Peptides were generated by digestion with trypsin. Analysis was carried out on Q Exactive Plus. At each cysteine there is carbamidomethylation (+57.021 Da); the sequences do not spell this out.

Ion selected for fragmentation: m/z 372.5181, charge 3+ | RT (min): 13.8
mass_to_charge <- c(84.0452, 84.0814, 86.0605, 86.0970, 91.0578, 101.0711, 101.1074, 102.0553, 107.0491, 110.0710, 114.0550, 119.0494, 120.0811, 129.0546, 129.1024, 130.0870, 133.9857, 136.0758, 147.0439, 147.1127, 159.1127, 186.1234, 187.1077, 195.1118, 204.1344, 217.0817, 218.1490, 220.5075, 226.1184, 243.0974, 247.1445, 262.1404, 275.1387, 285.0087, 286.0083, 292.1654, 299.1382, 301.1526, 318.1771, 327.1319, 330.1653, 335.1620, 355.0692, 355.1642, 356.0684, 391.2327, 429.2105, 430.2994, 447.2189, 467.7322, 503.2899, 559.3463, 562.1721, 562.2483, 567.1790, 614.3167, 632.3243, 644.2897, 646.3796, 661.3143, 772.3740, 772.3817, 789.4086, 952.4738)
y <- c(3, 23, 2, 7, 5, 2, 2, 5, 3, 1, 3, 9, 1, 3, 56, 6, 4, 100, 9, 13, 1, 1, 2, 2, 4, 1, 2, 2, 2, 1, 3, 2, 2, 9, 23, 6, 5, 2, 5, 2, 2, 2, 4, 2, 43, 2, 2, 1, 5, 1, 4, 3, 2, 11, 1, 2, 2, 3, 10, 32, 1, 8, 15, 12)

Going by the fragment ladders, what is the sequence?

The precursor ion at m/z 372.5181 carries charge 3+, so its neutral mass is 1114.532 Da.

We read the y series from the C-terminus, starting from water plus a proton (19.018):
y1 147.1127: +128.0949 = K
y2 204.1344: +57.0217 = G
y3 318.1771: +114.0427 = N
y4 447.2189: +129.0418 = E
y5 562.2483: +115.0294 = D
y6 661.3143: +99.0660 = V
y7 789.4086: +128.0943 = K
y8 952.4738: +163.0652 = Y
Going from the last y ion to the whole peptide (MH+): 163.07 = Y

YYKVDENGK is the matched peptide, and its calculated mass is 1114.529 Da.

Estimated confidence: confident
Peak assignments: immonium E-H2O = 84.0452 | immonium K-NH3 = 84.0814 | immonium K = 101.1074 | immonium E = 102.0553 | y1-H2O = 129.1024 | y1-NH3 = 130.0870 | immonium Y = 136.0758 | y1 = 147.1127 | y2-H2O = 186.1234 | y2-NH3 = 187.1077 | y2 = 204.1344 | internal-YK = 292.1654 | a2 = 299.1382 | y3-NH3 = 301.1526 | y3 = 318.1771 | b2 = 327.1319 | b5++ = 335.1620 | internal-YKV = 391.2327 | y4-H2O = 429.2105 | y4 = 447.2189 | y8-H2O++ = 467.7322 | y5 = 562.2483 | y6-NH3 = 644.2897 | y6 = 661.3143 | y7-NH3 = 772.3817 | y7 = 789.4086 | y8 = 952.4738